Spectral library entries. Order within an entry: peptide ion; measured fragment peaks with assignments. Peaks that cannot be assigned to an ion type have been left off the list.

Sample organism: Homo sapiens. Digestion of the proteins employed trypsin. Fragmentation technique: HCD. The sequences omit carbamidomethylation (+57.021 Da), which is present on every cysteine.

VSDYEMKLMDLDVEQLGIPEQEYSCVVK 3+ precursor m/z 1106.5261
129.102 96 y1-H2O
187.108 95 b2
299.172 70 QLG internal
302.136 48 b3
344.146 41 DLD internal
347.139 51 SCV internal
355.160 114 PEQ internal
357.177 106 VEQ internal
484.205 158 PEQE internal
495.175 43 SDYE internal
497.733 48 y8-H2O++
505.280 78 y4
592.315 129 y5
606.766 42 b10++
619.787 187 y10++
647.266 89 PEQEY internal
720.821 47 b12++
721.325 68 b12++ M+1
734.298 66 PEQEYS internal
755.378 142 y6
853.388 84 b7
884.420 71 y7
966.466 111 b8
1012.479 182 y8
1141.529 104 y9
1212.537 142 b10
1238.569 999 y10
1408.670 193 y12
1440.631 181 b12
1539.717 69 b13
1540.724 71 b13 M+1
Estimated probability: 99%